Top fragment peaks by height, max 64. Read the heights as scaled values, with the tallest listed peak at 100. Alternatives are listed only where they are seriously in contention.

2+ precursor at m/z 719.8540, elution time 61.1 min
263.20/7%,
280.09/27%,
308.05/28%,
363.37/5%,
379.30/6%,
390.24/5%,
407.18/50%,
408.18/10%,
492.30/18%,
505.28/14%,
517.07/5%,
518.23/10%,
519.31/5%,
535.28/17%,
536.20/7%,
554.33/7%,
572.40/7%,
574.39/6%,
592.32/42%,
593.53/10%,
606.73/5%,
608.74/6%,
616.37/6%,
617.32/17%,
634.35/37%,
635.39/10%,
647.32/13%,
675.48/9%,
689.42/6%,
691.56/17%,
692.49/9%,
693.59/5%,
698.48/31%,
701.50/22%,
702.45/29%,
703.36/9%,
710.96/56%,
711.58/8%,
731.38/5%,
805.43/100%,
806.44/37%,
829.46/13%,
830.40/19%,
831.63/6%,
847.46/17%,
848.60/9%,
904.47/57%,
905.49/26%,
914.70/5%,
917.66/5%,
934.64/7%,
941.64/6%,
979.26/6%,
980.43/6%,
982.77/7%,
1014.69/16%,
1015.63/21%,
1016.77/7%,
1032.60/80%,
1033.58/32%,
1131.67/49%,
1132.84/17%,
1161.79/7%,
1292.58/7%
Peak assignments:
m/z 505.28: y5
m/z 592.32: y6
m/z 691.56: y7
m/z 805.43: y8
m/z 904.47: y9
m/z 1032.60: y10
m/z 1131.67: y11
m/z 308.05: b2
m/z 407.18: b3
m/z 535.28: b4
m/z 634.35: b5
m/z 847.46: b7
m/z 934.64: b8
m/z 1292.58: b12
m/z 574.39: y6-18
m/z 1015.63: y10-17
m/z 518.23: b4-17
m/z 616.37: b5-18
m/z 617.32: b5-17
m/z 731.38: b6-17
m/z 829.46: b7-18
m/z 830.40: b7-17
m/z 280.09: a2
m/z 379.30: a3
m/z 710.96: parent-18(2+)
m/z 408.18: b3 iso1
m/z 536.20: b4 iso1
m/z 635.39: b5 iso1
m/z 692.49: y7 iso1
m/z 806.44: y8 iso1
m/z 848.60: b7 iso1
m/z 905.49: y9 iso1
m/z 1016.77: y10-17 iso1
m/z 1033.58: y10 iso1
m/z 1132.84: y11 iso1
Rank 1: C(cam)FVQVNVSGEATK
Confidence: 99%
Mods: carbamidomethylation on C1; Calculated monoisotopic mass: 1437.6922 Da; Mass error: +0.9 ppm; Explained intensity: 76%; Backbone bonds with an ion: 8 of 12; Protein: Pyridoxal phosphate homeostasis protein (HNR31_000840, A0A7V9Z4V3); Position in protein: 117-129; Organism: Thermaerobacillus caldiproteolyticus; Observed mass: 1437.693 Da; Stretches of unproven order: C1-F2, G9-T12

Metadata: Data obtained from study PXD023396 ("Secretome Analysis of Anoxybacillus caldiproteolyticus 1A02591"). Organism of origin: Thermaerobacillus caldiproteolyticus. The sample: strain: 1A02591; material: culture supernatant (secretome); medium: casein medium (0.3% casein, 0.2% yeast extract, artificial seawater, pH 7.5); time: 12 h growth at 55°C; extract: TCA/acetone precipitated proteins, trypsin digest; genome: JAEILW000000000. Enzyme: trypsin. Fragmentation by CID; spectra measured on LTQ Orbitrap Elite. Fragment tolerance: 0.5 m/z.